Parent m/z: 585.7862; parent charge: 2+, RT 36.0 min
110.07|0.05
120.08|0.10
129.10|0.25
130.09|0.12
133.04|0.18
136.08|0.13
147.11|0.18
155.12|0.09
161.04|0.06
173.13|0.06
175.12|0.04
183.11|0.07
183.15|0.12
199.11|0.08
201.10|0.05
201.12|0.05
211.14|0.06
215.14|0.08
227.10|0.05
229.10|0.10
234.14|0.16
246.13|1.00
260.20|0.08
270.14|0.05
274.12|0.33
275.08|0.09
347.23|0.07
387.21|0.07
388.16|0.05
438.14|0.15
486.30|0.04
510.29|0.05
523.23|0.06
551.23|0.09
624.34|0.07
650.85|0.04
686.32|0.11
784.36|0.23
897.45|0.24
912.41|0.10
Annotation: 147.11 is y1 | 234.14 is y2 | 347.23 is y3 | 510.29 is y4 | 624.34 is y5 | 784.36 is y6 | 897.45 is y7 | 274.12 is b2 | 387.21 is b3 | 129.10 is y1-H2O | 130.09 is y1-NH3 | 133.04 is a1 | 246.13 is a2 | 173.13 is int LS-CO | 183.11 is int LS-H2O | 201.12 is int LS | 275.08 is int C(cam)N | 388.16 is int IC(cam)N | 438.14 is int C(cam)NY | 551.23 is int IC(cam)NY | 136.08 is Y immonium
Assignment: C(cam)LIC(cam)NYLSK
Assignment confidence: very high
Chemical formula: C50H83N13O15S2 | Monoisotopic mass: 1169.5573 Da | Explained intensity: 72%

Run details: This one is from Homo sapiens. Conditions of this sample: run type: fraction series; strain: HCCLM3; material: cells; health: hepatocellular carcinoma; method: Q Exactive, data-dependent LC-MS/MS. Fragmentation was carried out by HCD.